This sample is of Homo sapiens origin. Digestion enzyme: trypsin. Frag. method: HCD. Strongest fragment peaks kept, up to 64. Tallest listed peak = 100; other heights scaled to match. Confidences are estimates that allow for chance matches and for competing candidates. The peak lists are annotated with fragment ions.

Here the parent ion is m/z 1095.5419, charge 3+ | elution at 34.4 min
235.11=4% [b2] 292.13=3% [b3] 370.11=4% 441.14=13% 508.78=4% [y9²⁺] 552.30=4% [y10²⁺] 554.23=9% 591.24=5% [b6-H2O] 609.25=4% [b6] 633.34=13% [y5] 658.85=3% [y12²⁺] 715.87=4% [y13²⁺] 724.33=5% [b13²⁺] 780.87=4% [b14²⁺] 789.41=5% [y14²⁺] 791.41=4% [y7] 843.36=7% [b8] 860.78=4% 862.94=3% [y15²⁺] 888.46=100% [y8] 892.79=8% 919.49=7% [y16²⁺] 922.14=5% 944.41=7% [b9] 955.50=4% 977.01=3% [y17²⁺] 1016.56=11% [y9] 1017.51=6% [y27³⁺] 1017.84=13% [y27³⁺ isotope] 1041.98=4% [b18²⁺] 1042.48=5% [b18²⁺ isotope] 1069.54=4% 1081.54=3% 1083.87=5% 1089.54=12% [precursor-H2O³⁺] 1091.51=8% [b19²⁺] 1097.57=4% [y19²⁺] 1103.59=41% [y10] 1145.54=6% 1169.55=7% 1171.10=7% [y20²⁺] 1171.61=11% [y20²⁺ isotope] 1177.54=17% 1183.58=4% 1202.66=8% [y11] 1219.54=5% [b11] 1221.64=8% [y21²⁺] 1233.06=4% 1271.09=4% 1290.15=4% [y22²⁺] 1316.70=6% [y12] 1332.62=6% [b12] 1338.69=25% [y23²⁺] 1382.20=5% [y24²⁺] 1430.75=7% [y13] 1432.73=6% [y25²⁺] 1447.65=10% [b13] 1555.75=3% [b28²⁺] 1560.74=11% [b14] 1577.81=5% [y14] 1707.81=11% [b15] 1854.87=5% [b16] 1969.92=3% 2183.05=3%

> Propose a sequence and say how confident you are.
AYGETSPHTFQLDLFFNNVSKPSAPVFDR - 0.99